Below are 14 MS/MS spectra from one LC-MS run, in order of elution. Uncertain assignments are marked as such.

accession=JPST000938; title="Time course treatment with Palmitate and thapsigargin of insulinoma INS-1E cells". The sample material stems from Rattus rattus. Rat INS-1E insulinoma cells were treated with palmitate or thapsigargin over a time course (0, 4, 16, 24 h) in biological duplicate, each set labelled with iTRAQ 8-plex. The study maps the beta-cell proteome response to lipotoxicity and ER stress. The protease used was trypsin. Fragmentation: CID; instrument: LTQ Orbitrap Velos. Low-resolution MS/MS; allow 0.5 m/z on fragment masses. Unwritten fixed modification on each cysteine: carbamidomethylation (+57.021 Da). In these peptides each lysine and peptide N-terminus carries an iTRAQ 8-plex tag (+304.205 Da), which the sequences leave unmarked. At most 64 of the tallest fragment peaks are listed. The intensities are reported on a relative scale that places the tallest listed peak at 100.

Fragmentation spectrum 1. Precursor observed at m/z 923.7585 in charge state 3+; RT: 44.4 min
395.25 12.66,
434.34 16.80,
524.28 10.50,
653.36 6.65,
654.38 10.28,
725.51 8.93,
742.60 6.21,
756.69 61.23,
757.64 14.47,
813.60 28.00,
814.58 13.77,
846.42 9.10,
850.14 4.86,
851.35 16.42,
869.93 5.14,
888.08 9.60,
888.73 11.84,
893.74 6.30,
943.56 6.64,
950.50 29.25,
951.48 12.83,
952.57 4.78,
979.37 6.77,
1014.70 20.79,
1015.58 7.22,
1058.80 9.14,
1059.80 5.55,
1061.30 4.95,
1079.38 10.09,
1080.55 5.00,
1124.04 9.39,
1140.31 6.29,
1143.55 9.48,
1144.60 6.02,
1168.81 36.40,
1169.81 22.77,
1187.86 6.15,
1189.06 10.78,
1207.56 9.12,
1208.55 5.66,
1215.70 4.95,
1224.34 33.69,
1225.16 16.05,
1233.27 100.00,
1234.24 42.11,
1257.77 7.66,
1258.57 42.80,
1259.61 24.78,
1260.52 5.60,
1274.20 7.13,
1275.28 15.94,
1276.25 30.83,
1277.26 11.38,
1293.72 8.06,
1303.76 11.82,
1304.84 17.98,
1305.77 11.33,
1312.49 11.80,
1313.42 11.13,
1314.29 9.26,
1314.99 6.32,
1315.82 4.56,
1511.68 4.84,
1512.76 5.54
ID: EGYAW[Dioxidation]AEDKEHCEEYGR (0.85)
Protein: RNA-splicing ligase RtcB homolog (Rtcb, Q6AYT3)
Order not shown by the fragments: A6-E7, Y15-R17
Ion assignments: 395.25 y3, 434.34 b1, 524.28 y4, 653.36 y5, 654.38 b3, 725.51 b4, 756.69 y9^2, 813.60 y6, 814.58 y6+i, 846.42 b9^2, 943.56 b5, 950.50 y7, 951.48 y7+i, 979.37 b11^2, 1058.80 y14^2, 1079.38 y8, 1080.55 y8+i, 1140.31 y15^2, 1143.55 b7, 1144.60 b7+i, 1168.81 y16^2, 1258.57 b8, 1259.61 b8+i, 1511.68 y9, 1512.76 y9+i

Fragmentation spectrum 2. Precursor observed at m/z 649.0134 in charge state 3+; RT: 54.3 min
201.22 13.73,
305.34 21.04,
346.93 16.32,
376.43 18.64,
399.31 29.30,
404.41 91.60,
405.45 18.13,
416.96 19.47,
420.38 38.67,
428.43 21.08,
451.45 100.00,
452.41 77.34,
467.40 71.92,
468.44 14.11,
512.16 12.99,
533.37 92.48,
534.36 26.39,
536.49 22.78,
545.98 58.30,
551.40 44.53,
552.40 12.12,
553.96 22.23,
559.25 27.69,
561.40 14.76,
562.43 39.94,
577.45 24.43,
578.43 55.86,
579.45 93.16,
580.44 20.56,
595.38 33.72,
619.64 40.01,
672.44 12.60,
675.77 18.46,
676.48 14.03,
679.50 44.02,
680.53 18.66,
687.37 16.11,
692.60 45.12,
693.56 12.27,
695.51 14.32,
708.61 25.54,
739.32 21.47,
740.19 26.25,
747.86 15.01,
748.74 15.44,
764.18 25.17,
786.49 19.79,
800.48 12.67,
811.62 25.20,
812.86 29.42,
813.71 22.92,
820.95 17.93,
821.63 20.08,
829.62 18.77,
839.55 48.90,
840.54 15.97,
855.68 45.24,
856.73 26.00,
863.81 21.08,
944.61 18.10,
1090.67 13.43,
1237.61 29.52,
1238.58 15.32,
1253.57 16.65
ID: FVQCP[Oxidation]DGELQK (0.70)
Ion assignments: 346.93 y3^2, 420.38 b4^2, 451.45 y1, 551.40 b2, 552.40 b2+i, 553.96 y7^2 or b7-H2O^2, 579.45 y2, 580.44 y2+i, 679.50 b3, 680.53 b3+i, 692.60 y3, 693.56 y3+i, 747.86 b10^2 or y10^2, 821.63 y4, 839.55 b4, 840.54 b4+i, 1253.57 b8

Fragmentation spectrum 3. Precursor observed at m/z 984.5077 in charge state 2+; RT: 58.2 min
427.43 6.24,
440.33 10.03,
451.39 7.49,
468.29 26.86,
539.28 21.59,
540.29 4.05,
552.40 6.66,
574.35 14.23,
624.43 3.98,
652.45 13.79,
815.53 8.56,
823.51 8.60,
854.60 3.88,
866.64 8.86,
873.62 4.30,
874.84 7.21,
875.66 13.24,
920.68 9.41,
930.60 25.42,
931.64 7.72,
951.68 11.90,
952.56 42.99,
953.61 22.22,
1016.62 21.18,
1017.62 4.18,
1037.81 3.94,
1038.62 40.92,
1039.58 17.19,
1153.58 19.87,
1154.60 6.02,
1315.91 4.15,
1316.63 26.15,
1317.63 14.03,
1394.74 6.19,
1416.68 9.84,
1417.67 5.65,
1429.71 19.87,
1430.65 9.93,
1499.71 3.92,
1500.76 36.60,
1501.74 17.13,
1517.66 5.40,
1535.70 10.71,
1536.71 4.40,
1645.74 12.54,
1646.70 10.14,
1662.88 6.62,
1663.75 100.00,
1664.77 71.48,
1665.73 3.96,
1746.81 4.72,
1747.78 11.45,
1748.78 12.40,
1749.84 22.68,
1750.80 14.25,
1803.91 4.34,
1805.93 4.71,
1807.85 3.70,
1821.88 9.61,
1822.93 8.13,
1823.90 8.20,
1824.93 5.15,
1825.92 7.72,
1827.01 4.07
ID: YALYDATYETK, carrying a sodium ion in place of a proton (+21.982 Da) at an undetermined site (0.90)
Ion assignments: 440.33 a1, 451.39 y1, 468.29 b1, 539.28 b2, 540.29 b2+i, 552.40 y2, 624.43 a3, 652.45 b3, 815.53 b4, 866.64 y4, 930.60 b5, 931.64 b5+i, 1038.62 y6, 1039.58 y6+i, 1153.58 y7, 1154.60 y7+i, 1316.63 y8, 1317.63 y8+i, 1416.68 b9, 1417.67 b9+i, 1429.71 y9, 1430.65 y9+i, 1499.71 b10-H2O, 1500.76 y10, 1501.74 y10+i, 1517.66 b10

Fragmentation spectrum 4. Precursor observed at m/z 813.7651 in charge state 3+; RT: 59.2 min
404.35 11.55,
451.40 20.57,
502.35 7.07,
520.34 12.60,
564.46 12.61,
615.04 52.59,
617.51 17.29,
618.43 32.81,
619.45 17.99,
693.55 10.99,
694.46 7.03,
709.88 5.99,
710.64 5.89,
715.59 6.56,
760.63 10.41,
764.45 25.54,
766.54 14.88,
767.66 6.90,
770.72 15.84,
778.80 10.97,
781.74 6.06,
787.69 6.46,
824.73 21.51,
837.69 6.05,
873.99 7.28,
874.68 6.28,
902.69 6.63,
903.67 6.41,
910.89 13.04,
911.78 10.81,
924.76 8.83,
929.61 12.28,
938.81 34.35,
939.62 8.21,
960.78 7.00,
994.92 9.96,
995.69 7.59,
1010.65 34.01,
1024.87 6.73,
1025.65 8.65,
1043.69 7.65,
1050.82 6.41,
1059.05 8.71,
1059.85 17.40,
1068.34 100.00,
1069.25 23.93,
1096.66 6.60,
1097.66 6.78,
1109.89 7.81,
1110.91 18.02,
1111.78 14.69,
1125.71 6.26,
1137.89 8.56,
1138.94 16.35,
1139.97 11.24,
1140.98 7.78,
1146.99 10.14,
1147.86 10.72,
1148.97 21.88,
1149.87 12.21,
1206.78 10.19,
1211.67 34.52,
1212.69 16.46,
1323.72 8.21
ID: SQVFSTAADGQTQVEIK with a sodium ion in place of a proton (+21.982 Da) (unlocalised) (0.40)
Ion assignments: 451.40 y1, 502.35 b2-H2O, 520.34 b2, 564.46 y2, 617.51 b9^2, 693.55 y3, 709.88 b11^2, 760.63 b12^2, 766.54 b4, 767.66 b4+i, 824.73 b13^2, 837.69 y13^2, 873.99 b14^2, 910.89 y14^2, 929.61 b15-H2O^2, 938.81 b15^2, 960.78 y15^2, 994.92 b16^2, 1024.87 y16^2, 1025.65 b7, 1096.66 b8, 1206.78 y8

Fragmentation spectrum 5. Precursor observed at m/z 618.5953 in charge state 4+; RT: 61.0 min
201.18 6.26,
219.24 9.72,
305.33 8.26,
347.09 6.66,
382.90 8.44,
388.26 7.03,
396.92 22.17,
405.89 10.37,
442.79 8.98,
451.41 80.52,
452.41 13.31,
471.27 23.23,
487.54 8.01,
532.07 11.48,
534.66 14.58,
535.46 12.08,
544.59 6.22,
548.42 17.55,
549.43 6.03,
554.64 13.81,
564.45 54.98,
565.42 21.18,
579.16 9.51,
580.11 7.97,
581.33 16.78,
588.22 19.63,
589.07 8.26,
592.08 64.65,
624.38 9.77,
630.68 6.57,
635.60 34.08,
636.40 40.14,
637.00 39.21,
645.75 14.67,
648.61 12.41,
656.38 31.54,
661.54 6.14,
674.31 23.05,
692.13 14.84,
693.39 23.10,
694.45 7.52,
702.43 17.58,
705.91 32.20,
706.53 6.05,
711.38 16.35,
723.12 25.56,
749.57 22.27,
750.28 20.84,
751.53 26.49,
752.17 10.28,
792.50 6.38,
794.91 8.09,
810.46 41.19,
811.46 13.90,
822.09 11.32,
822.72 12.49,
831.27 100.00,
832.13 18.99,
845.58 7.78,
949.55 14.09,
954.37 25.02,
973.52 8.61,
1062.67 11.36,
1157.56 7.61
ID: DGM[Oxidation]SVYDSLDKALK picked at isotope +1 (0.99)
Protein: Serine/threonine-protein kinase A-Raf (Araf, P14056)
Order not shown by the fragments: D1-M3
Ion assignments: 451.41 y1, 452.41 y1+i, 534.66 y4^2, 554.64 y9^3, 564.45 y2, 565.42 y2+i, 588.22 b8^2, 592.08 y5^2, 624.38 b3, 635.60 y3, 648.61 y6^2, 692.13 y7^2, 693.39 b4-H2O or b10-H2O^2, 702.43 b10^2, 711.38 b4, 749.57 y8^2, 792.50 b5-H2O, 810.46 b5, 811.46 b5+i, 831.27 y9^2, 954.37 b12^2, 973.52 b6, 1157.56 b8-H2O

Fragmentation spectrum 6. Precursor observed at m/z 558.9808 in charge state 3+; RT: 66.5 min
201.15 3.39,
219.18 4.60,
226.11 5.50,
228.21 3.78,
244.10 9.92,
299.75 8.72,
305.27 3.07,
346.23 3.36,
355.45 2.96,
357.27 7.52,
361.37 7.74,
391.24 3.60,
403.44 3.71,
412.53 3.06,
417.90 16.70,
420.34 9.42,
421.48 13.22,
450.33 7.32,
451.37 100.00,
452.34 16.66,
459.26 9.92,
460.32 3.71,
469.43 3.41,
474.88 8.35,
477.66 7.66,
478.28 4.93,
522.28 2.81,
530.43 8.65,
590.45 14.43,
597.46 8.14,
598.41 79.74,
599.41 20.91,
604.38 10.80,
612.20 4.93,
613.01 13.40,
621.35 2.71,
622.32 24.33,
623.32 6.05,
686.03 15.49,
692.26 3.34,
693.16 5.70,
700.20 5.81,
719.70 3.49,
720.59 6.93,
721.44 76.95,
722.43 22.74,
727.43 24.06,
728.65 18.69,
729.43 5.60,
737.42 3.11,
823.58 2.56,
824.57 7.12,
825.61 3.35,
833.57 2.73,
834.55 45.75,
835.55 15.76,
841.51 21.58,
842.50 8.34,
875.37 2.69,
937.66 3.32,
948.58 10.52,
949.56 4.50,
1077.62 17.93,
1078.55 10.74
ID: DW[Oxidation]VLNEFK (0.90)
Protein: Probable ATP-dependent RNA helicase DDX5 (Ddx5, A0A8I6G4Y3)
Order not shown by the fragments: none
Ion assignments: 299.75 y2^2, 417.90 b4^2, 420.34 b1, 421.48 y4^2, 451.37 y1, 452.34 y1+i, 474.88 b5^2, 530.43 b6-H2O^2, 598.41 y2, 599.41 y2+i, 613.01 b7^2, 622.32 b2, 623.32 b2+i, 721.44 b3, 722.43 b3+i, 727.43 y3, 834.55 b4, 835.55 b4+i, 841.51 y4, 842.50 y4+i, 948.58 b5, 949.56 b5+i, 1077.62 b6, 1078.55 b6+i

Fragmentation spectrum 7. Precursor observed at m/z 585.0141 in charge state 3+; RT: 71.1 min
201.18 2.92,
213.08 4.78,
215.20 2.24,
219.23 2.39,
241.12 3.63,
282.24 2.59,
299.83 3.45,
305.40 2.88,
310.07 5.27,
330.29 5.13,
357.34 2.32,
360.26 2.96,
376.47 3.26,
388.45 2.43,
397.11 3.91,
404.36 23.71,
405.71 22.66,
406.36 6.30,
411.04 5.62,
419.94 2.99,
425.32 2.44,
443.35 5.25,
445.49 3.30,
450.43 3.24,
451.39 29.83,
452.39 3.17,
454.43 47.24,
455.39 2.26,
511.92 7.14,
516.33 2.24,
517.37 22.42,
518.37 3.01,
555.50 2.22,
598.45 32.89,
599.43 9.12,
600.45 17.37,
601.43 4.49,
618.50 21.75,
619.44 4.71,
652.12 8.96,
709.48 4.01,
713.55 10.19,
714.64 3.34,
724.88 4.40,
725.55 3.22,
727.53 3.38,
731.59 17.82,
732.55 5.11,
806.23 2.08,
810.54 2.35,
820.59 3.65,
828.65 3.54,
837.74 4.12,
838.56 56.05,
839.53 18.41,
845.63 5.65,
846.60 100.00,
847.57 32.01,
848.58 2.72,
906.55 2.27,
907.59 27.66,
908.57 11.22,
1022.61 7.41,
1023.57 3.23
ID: VLTIDPT[Dehydrated]EFK (0.75); or VLTIDPTE[Dehydrated]FK (0.15)
Positional isomers that this scan does not fully resolve.
Protein: Coatomer subunit alpha (Copa, G3V6T1)
Ion assignments for the leading candidate: 404.36 b1, 405.71 y4^2, 451.39 y1, 452.39 y1+i, 454.43 y5^2, 511.92 y6^2, 517.37 b2, 518.37 b2+i, 598.45 y2, 599.43 y2+i, 600.45 b3-H2O, 601.43 b3-H2O+i, 618.50 b3, 619.44 b3+i, 652.12 b9^2, 709.48 y3-H2O, 713.55 b4-H2O, 714.64 b4-H2O+i, 727.53 y3, 731.59 b4, 732.55 b4+i, 810.54 y4, 846.60 b5, 847.57 b5+i, 907.59 y5, 908.57 y5+i, 1022.61 y6, 1023.57 y6+i

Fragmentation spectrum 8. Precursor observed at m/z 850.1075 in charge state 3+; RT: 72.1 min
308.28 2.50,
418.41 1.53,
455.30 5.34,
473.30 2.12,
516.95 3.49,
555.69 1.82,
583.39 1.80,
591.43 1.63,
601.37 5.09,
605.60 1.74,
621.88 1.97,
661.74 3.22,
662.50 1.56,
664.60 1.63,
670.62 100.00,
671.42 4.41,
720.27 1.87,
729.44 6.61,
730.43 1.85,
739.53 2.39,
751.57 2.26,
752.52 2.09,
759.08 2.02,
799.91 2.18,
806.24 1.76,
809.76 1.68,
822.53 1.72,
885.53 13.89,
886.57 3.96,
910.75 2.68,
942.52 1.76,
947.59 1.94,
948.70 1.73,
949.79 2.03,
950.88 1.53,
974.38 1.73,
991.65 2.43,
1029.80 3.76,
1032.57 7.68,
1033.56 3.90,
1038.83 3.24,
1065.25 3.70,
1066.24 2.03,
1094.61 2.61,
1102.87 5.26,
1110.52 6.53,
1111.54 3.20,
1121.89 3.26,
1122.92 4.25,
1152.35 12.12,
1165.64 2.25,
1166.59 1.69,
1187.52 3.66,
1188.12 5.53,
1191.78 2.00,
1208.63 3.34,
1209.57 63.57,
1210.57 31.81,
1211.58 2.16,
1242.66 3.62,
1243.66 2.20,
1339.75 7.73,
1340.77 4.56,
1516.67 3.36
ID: SQQW[Dioxidation]EDVPPIFGVQQQVAR (0.85)
Protein: Teneurin transmembrane protein 3 (Tenm3, A0ABK0M886)
Order not shown by the fragments: S1-D6, P9-I10, G12-V13, Q16-V17
Ion assignments: 455.30 y4-H2O, 473.30 y4, 516.95 y9^2, 601.37 y5, 670.62 y12^2, 729.44 y6, 730.43 y6+i, 759.08 b10^2, 885.53 y8, 886.57 y8+i, 1032.57 y9, 1033.56 y9+i, 1110.52 b6, 1111.54 b6+i, 1152.35 b17^2, 1187.52 b18^2, 1209.57 b7, 1210.57 b7+i, 1242.66 y11, 1243.66 y11+i, 1339.75 y12, 1340.77 y12+i, 1516.67 b10

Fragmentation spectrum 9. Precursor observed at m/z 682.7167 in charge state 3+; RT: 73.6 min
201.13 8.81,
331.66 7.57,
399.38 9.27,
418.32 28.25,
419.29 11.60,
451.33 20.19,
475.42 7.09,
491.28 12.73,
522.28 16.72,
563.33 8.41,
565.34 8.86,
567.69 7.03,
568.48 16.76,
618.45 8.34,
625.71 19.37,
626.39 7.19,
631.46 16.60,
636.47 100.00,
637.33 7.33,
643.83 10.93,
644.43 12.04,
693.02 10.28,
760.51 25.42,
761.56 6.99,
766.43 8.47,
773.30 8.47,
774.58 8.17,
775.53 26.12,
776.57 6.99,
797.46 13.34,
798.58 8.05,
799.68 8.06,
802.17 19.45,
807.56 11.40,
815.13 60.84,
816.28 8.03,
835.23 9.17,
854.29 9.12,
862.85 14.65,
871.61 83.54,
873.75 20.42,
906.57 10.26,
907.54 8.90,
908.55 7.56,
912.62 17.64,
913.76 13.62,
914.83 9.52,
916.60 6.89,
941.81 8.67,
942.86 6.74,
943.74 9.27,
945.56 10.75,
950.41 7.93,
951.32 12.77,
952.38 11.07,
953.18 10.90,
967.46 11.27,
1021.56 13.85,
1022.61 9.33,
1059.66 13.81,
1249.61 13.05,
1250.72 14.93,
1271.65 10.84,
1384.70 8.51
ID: LGGVEFNIDLPNK and a sodium ion in place of a proton (+21.982 Da), position not fixed by the fragments (0.90)
Protein: Copper transport protein ATOX1 (Atox1, Q9WUC4)
Ion assignments: 331.66 y3^2, 418.32 b1, 451.33 y1, 475.42 b2, 565.34 y2, 567.69 b8^2, 631.46 b4, 636.47 b9^2, 643.83 y8^2, 693.02 b10^2, 760.51 b5, 761.56 b5+i, 775.53 y4, 776.57 y4+i, 815.13 y12^2, 912.62 y5, 1021.56 b7, 1022.61 b7+i, 1271.65 b9, 1384.70 b10

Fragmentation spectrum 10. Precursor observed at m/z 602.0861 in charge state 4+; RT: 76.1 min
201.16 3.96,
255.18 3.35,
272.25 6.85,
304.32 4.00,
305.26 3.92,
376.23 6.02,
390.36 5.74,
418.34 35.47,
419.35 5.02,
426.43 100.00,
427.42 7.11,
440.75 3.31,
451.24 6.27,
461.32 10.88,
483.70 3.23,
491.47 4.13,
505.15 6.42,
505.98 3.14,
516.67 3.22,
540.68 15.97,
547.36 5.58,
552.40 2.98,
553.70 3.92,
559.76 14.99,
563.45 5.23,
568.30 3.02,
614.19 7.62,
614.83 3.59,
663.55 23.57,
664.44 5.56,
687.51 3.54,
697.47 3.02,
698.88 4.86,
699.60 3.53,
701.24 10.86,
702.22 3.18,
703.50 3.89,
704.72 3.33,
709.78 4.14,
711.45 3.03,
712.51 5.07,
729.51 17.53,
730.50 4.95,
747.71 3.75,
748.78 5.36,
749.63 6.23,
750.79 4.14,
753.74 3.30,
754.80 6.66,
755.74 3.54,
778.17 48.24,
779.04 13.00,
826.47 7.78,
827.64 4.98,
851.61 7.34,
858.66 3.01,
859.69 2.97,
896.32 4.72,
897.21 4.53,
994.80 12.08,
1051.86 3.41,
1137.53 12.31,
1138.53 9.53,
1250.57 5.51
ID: unassigned

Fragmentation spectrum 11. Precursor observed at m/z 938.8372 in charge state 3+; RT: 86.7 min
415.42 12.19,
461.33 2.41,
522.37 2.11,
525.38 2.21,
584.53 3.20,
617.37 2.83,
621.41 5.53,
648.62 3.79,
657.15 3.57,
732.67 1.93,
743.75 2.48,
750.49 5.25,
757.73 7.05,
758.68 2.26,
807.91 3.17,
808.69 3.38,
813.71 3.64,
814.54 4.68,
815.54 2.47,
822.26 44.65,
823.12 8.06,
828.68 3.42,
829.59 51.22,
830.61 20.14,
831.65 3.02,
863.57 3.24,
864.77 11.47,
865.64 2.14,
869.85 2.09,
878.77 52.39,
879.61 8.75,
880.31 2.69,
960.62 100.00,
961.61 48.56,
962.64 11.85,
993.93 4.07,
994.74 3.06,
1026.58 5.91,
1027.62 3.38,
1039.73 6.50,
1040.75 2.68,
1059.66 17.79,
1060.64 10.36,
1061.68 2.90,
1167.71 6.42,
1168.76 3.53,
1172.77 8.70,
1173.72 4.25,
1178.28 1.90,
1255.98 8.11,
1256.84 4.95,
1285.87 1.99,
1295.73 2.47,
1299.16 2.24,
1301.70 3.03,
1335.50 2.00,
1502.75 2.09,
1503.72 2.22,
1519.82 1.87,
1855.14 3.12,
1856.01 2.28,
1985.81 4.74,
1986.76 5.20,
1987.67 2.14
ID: GVRPDPLQQW[Dioxidation]ELVPIEVFEAR (0.90)
Order not shown by the fragments: G1-V2, P4-D5, P6-L7, F18-R21
Ion assignments: 415.42 b5^2, 461.33 b2, 522.37 y4, 584.53 b8^2, 617.37 b3, 621.41 y5, 648.62 b9^2, 750.49 y6, 757.73 b10^2, 822.26 b11^2, 829.59 b5, 830.61 b5+i, 863.57 y7, 878.77 b12^2, 960.62 y8, 961.61 y8+i, 1039.73 b7, 1040.75 b7+i, 1059.66 y9, 1060.64 y9+i, 1167.71 b8, 1172.77 y10, 1173.72 y10+i, 1295.73 b9, 1301.70 y11, 1519.82 y12, 1855.14 b13, 1856.01 b13+i

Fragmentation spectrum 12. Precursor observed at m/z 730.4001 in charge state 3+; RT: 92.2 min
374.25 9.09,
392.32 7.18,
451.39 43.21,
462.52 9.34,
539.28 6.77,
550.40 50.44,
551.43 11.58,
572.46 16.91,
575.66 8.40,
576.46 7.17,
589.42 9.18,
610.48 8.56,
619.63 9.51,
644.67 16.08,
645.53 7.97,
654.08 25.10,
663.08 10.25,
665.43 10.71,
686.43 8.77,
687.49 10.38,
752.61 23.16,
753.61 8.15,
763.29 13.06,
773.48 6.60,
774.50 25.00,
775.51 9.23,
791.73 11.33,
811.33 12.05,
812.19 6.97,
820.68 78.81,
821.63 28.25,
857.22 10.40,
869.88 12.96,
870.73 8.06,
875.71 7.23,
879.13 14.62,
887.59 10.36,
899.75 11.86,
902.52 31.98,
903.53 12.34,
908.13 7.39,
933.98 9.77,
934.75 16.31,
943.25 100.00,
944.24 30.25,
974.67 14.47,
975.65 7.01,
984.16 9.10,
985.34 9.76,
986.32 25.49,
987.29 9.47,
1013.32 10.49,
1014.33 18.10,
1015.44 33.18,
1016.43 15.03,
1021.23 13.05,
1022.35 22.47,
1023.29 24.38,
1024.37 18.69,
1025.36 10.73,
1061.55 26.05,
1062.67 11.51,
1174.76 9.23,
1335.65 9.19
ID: SFFSEIISSISDVK and a sodium ion in place of a proton (+21.982 Da), position not fixed by the fragments (0.90)
Ion assignments: 392.32 b1, 451.39 y1, 539.28 b2, 550.40 y2, 551.43 y2+i, 644.67 y9^2, 686.43 b3, 687.49 y3, 752.61 y11^2, 773.48 b4, 774.50 y4, 775.51 y4+i, 820.68 b12^2, 887.59 y5, 899.75 y13^2, 902.52 b5, 903.53 b5+i, 974.67 y6, 975.65 y6+i, 1015.44 b6, 1016.43 b6+i, 1061.55 y7, 1062.67 y7+i, 1174.76 y8

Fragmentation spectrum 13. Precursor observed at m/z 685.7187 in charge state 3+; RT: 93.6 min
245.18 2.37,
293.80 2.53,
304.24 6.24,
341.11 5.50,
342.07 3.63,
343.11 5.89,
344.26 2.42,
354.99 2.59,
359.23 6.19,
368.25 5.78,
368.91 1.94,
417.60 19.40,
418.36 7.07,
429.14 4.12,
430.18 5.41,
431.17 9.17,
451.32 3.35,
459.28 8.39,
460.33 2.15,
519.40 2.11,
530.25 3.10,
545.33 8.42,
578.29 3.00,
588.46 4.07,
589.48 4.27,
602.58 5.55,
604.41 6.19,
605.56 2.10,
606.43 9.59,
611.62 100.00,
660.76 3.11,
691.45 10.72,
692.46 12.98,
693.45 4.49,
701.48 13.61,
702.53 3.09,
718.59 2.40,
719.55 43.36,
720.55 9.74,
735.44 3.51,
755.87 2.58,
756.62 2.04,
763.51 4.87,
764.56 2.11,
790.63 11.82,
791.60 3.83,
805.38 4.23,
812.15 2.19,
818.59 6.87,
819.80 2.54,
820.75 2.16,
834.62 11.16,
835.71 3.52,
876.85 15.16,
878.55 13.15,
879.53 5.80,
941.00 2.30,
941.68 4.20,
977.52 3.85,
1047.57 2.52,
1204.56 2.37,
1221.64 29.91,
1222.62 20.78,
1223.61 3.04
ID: unidentified

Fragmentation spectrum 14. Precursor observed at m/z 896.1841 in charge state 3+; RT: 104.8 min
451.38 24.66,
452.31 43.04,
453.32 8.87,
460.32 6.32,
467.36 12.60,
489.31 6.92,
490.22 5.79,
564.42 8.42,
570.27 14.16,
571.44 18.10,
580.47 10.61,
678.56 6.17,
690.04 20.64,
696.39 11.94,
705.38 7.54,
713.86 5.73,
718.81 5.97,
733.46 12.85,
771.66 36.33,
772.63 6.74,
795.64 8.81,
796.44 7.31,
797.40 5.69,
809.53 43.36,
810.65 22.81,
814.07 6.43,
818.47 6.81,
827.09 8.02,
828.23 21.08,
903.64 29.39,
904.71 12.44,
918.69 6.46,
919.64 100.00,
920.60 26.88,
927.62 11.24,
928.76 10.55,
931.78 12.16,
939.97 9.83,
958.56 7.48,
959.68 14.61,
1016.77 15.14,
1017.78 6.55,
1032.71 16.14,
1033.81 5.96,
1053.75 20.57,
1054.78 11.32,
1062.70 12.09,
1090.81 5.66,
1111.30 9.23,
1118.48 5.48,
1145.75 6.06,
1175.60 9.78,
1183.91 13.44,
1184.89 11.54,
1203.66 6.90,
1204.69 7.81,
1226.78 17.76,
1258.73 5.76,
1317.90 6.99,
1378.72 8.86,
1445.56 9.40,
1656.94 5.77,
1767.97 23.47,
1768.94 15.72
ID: FPFIPM[Oxidation]PLDYILP[Oxidation]ELLK (0.50); or FPFIP[Oxidation]MPLDYILP[Oxidation]ELLK (0.15)
Positional isomers that this scan does not fully resolve.
Ion assignments for the leading candidate: 451.38 y1, 452.31 b1, 453.32 b1+i, 460.32 y5^2, 564.42 y2, 678.56 b3-H2O, 690.04 b9^2, 696.39 b3, 771.66 b10^2, 809.53 b4, 810.65 b4+i, 828.23 b11^2, 919.64 y5, 920.60 y5+i, 939.97 y13^2, 1032.71 y6, 1033.81 y6+i, 1145.75 y7, 1378.72 b9, 1767.97 b12, 1768.94 b12+i